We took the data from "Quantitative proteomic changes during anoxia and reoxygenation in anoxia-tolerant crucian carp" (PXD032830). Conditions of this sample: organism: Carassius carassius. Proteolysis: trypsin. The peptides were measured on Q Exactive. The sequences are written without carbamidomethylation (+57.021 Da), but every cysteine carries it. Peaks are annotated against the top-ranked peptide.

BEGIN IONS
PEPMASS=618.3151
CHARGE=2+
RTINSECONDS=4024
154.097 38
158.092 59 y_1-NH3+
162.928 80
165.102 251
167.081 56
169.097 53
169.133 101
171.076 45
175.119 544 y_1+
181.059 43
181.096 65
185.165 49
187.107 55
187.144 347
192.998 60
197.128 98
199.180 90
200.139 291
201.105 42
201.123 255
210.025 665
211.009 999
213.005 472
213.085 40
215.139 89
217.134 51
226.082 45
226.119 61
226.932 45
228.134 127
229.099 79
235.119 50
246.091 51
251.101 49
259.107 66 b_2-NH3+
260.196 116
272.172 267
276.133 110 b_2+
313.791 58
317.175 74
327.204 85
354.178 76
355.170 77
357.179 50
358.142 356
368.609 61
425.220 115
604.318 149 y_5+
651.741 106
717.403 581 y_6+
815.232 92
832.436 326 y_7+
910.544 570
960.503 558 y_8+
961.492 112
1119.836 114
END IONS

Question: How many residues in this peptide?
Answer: A total of 10 residues.

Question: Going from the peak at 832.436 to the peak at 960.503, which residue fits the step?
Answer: The separation is 128.067, consistent with glutamine (Q) at residue mass 128.059.

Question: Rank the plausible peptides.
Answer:
1) FQQDLMNIAR (confidence 0.98)

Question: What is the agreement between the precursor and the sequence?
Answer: The expected m/z is 618.3137, making the error +2.3 ppm.

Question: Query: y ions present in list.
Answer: y1, y5, y6, y7 and y8.